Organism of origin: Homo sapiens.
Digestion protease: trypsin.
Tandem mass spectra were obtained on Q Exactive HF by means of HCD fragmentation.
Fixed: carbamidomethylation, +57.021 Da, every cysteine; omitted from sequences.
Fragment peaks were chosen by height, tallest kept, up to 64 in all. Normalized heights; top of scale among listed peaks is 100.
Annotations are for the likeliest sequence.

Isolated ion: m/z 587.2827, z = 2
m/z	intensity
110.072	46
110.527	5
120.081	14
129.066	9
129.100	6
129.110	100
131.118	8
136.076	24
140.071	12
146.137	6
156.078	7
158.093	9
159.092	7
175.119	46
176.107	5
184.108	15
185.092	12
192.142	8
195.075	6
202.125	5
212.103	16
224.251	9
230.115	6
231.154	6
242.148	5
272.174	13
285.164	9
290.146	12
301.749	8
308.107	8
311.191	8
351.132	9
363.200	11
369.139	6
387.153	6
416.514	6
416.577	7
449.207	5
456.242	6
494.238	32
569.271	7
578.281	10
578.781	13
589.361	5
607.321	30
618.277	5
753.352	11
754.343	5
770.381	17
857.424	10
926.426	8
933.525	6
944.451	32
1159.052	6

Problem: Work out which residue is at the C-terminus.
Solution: R, that is, arginine.

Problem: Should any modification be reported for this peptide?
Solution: No reportable modification.

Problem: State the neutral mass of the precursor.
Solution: It comes to 1172.551 Da, via (m/z − 1.00728) × 2.

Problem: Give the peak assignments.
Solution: 175.12 = y1 +R | 363.20 = y3 +ST | 494.24 = y4 +M | 607.32 = y5 +L | 770.38 = y6 +Y | 857.42 = y7 +S | 944.45 = y8 +S | 230.12 = b2 +QT | 158.09 = y1-NH3 | 753.35 = y6-NH3 | 926.43 = y8-H2O | 212.10 = b2-H2O | 387.15 = b4-NH3 | 578.28 = prec-H2O 2+ | 136.08 = Imm-Y | 578.78 = prec-H2O 2+ iso1

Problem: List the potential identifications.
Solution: QTSSYLMSTR [0.99]

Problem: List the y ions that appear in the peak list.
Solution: y1, y3, y4, y5, y6, y7 and y8.